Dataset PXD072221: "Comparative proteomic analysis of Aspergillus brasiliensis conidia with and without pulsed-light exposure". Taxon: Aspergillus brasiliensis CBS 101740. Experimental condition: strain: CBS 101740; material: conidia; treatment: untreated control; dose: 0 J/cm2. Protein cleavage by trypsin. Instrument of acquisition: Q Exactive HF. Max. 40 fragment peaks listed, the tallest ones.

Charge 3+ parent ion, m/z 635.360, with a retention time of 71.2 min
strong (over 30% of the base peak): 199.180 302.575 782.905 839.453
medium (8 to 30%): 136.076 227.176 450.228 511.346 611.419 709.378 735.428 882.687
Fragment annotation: [(611.419, "y5"), (709.378, "y12++"), (782.905, "y13++"), (839.453, "y14++"), (227.176, "b2"), (199.180, "a2")]
Putative peptide: LIIFSRPM(diox)STDLLPIR
Conf.: unlikely, 35%
Lower-ranked matches: anything else (likely, 65%)